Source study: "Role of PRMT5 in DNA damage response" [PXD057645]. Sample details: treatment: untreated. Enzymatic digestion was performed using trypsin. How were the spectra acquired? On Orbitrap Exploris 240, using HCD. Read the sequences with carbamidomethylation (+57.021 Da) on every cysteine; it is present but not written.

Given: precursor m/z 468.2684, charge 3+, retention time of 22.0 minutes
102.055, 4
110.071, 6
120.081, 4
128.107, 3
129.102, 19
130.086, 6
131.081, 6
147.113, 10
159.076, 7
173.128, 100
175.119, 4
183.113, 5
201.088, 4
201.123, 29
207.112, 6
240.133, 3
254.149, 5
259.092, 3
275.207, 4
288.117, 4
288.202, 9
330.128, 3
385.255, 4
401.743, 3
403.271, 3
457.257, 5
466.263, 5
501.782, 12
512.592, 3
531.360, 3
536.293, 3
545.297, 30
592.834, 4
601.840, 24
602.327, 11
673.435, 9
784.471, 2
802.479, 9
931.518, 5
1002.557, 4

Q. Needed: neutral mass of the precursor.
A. The calculation (m/z − 1.00728) × 3 returns 1401.783 Da.

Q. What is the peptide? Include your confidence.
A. SLLSAEEAAKQKK (prob. 0.99)

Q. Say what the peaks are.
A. 147.113 -> y(1), 275.207 -> y(2), 531.360 -> y(4), 673.435 -> y(6), 802.479 -> y(7), 401.743 -> y(7)++, 931.518 -> y(8), 466.263 -> y(8)++, 1002.557 -> y(9), 501.782 -> y(9)++, 545.297 -> y(10)++, 601.840 -> y(11)++, 201.123 -> b(2), 129.102 -> y(1)-H2O, 130.086 -> y(1)-NH3, 385.255 -> y(3)-H2O, 784.471 -> y(7)-H2O, 457.257 -> y(8)-H2O++, 536.293 -> y(10)-H2O++, 592.834 -> y(11)-H2O++, 183.113 -> b(2)-H2O, 173.128 -> a(2), 131.081 -> internal SA-CO, 159.076 -> internal SA, 201.088 -> internal AE, 259.092 -> internal EE, 288.117 -> internal SAE, 330.128 -> internal AEE, 102.055 -> E immonium

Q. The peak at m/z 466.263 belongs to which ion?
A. Ion y(8)++ is the peak at m/z 466.263: the last 8 residues (EEAAKQKK), charge 2+.